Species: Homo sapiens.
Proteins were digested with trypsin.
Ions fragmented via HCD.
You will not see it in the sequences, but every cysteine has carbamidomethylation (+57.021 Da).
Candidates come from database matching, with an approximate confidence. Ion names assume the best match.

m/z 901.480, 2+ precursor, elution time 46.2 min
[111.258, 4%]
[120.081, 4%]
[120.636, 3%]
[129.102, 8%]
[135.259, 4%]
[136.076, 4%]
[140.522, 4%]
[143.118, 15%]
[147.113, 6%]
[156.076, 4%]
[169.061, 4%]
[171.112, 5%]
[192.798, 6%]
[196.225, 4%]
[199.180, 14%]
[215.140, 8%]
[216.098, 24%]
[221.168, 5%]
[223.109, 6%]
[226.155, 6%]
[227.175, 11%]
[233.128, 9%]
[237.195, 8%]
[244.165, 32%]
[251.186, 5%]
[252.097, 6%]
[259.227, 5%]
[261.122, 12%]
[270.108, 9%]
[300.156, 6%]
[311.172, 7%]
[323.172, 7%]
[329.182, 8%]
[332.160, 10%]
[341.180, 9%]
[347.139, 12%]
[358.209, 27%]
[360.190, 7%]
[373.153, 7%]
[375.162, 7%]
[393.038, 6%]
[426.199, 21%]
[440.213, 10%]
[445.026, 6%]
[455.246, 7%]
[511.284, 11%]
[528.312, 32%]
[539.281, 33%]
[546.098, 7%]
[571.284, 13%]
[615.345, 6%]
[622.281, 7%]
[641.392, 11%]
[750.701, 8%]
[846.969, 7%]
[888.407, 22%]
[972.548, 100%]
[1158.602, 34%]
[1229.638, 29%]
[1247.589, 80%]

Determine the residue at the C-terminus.
The residue is lysine (K).

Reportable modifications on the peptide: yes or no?
No modifications to list.

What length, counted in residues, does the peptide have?
Residues: 17.

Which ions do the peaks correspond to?
m/z 147.113: y1 +K
m/z 244.165: y2 +P
m/z 358.209: y3 +N
m/z 528.312: y5 +AV
m/z 641.392: y6 +I
m/z 972.548: y9 +PYA
m/z 1158.602: y11 +GE
m/z 1229.638: y12 +A
m/z 227.175: b2 +LL
m/z 129.102: y1-H2O
m/z 226.155: y2-H2O
m/z 341.180: y3-NH3
m/z 511.284: y5-NH3
m/z 199.180: a2
m/z 143.118: internal AV-CO
m/z 171.112: internal AV
m/z 215.140: internal LT
m/z 216.098: internal TN
m/z 233.128: internal PY-CO
m/z 261.122: internal PY
m/z 311.172: internal VNP
m/z 329.182: internal LTN
m/z 332.160: internal PYA
m/z 347.139: internal TNM
m/z 615.345: internal PYAIAV
m/z 136.076: immonium Y

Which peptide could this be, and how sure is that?
LLTNMAGEPYAIAVNPK
Match probability: 99%
Also possible: n/a

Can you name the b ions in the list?
b2.

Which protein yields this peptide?
Low-density lipoprotein receptor-related protein 1B (LRP1B, Q9NZR2), residues 4021 to 4037.

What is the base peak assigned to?
m/z 972.548 = y9; the last 9 residues (PYAIAVNPK), charge 1+.